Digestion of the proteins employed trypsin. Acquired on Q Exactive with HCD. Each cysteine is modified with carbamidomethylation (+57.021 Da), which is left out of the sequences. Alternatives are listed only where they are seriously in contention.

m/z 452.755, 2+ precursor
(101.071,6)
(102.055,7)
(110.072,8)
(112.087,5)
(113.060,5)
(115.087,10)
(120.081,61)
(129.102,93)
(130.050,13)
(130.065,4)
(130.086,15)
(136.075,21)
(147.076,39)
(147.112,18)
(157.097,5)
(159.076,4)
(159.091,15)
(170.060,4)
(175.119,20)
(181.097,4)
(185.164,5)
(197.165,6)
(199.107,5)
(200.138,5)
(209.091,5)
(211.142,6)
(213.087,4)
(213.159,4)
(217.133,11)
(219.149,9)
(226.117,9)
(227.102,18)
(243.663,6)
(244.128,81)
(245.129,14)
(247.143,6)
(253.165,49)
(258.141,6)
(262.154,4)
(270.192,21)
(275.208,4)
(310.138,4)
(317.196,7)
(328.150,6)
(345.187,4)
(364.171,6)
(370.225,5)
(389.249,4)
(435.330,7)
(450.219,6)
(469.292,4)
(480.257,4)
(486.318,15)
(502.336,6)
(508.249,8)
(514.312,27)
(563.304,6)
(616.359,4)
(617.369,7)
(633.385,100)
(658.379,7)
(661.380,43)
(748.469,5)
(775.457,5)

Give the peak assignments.
y1+ +K: 147.11
y4+ +RPN: 514.31
y5+ +F: 661.38
b2+ +KD: 244.13
y1-H2O+: 129.10
y1-NH3+: 130.09
b2-H2O+: 226.12
b2-NH3+: 227.10
R-NH3 immonium: 112.09
F immonium: 120.08

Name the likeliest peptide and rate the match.
1. KDFRPNK (0.85)

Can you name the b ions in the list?
b2.